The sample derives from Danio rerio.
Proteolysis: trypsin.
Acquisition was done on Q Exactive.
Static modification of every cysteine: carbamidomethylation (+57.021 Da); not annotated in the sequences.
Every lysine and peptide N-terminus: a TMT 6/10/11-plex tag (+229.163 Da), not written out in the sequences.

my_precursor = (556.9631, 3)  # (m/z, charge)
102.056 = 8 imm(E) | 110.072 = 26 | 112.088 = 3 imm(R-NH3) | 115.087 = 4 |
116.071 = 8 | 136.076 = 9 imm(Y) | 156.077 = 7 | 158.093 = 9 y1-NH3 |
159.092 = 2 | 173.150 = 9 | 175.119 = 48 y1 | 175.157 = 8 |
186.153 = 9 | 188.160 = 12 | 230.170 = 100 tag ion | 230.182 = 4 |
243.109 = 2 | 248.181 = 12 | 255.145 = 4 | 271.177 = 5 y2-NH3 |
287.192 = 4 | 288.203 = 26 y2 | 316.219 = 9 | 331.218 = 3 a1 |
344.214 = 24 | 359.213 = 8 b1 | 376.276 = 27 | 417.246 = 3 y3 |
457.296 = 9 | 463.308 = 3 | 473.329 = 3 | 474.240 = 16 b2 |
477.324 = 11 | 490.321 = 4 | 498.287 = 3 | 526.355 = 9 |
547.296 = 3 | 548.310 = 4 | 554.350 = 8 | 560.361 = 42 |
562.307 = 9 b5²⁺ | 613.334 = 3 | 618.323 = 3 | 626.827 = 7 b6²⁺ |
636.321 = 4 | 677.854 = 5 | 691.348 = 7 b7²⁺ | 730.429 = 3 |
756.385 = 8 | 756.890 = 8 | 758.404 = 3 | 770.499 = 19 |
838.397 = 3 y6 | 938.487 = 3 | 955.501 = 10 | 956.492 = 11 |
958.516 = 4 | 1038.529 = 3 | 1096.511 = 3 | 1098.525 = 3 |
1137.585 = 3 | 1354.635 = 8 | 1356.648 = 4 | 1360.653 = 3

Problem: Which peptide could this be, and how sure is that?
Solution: EDKYEEEIR
How sure: almost certain, 99%
Runners-up: none found

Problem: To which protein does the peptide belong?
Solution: Tropomyosin 2 (beta) (tpm2, A0A0R4IM99), residues 218 to 226.

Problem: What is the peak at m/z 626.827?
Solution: m/z 626.827 is assigned as b6²⁺, that is, the first 6 residues (EDKYEE), charge 2+.

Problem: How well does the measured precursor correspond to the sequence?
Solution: We calculate m/z 556.9663, so the error is -5.8 ppm.